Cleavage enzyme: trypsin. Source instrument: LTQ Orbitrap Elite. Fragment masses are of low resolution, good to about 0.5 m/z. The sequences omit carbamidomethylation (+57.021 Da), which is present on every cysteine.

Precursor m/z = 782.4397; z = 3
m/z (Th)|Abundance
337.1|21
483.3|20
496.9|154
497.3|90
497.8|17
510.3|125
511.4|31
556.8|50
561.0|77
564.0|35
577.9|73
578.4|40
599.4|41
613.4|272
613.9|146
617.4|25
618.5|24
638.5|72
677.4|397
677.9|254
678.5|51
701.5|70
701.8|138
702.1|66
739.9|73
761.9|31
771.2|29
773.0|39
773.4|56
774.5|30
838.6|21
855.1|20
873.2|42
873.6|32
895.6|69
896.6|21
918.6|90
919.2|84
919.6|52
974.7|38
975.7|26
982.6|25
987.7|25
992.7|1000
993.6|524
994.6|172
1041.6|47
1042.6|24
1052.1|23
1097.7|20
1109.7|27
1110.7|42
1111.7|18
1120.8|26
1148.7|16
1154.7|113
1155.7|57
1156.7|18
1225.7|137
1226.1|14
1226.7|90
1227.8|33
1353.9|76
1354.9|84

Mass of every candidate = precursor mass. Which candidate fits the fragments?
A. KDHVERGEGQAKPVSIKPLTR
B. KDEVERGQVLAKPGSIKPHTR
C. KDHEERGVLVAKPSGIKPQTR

The answer is B.

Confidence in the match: confident
Assigned peaks:
496.9 → y9^2
510.3 → y4
511.4 → y4 isotope
561.0 → y10^2
577.9 → b10^2
613.4 → b11^2
638.5 → y5
677.4 → b12^2
701.8 → y19^3
838.6 → y7
873.2 → y16^2
895.6 → y8
896.6 → y8 isotope
918.6 → b17^2
974.7 → y9-H2O
992.7 → y9
993.6 → y9 isotope
1041.6 → b9
1042.6 → b9 isotope
1120.8 → y10
1154.7 → b10
1155.7 → b10 isotope
1225.7 → b11
1353.9 → b12